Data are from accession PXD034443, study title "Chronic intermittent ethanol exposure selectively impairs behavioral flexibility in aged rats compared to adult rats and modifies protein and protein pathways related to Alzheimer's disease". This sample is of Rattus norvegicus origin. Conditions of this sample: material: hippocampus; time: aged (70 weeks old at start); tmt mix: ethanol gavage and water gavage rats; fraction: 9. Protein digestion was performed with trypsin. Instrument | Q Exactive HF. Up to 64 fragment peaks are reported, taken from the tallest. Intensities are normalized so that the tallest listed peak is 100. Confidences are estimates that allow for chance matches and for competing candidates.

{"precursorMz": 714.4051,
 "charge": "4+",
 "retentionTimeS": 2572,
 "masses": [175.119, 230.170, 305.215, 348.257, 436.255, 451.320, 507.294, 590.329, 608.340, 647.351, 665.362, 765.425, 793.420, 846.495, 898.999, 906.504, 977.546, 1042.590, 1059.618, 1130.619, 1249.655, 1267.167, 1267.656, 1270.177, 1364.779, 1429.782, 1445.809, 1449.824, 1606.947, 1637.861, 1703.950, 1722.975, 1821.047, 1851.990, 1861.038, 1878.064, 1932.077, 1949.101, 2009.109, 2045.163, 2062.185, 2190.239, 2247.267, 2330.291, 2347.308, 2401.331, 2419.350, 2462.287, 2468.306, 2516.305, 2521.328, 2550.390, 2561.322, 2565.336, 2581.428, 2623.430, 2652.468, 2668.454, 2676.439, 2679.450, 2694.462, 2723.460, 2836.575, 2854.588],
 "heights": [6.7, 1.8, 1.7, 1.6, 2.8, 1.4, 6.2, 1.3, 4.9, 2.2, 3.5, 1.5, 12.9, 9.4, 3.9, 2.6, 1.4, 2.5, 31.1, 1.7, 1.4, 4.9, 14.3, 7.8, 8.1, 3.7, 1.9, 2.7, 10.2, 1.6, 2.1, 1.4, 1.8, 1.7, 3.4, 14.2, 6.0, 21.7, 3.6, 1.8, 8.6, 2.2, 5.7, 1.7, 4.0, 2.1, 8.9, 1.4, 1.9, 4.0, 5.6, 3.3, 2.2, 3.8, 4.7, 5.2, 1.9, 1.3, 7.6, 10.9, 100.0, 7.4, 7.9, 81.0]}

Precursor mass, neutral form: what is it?
Evaluating 4 × (m/z − 1.00728) gives 2853.591 Da.

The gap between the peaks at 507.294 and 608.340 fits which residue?
Observed difference: 101.046. Matching residue: threonine (T). Residue mass: 101.048.

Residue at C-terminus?
Arginine, written R.

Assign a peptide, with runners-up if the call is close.
[TMTpro]-MATGQIAGVDK[TMTpro]DGRPLQPHVR (confidence 0.99)

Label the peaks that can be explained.
  175.119 y1
  305.215 cleaved tag
  436.255 b1
  507.294 b2
  590.329 b3-H2O
  608.340 b3
  647.351 b4-H2O
  665.362 b4
  765.425 a5
  793.420 b5
  846.495 y7
  906.504 b6
  977.546 b7
  1042.590 y9-NH3
  1059.618 y9
  1606.947 y11
  1703.950 y12-H2O
  1821.047 y13
  1861.038 y14-NH3
  1878.064 y14
  1932.077 y15-NH3
  1949.101 y15
  2009.109 b14
  2045.163 y16-NH3
  2062.185 y16
  2190.239 y17
  2247.267 y18
  2330.291 b17-NH3
  2347.308 b17
  2401.331 y20-H2O
  2419.350 y20
  2581.428 b19
  2854.588 precursor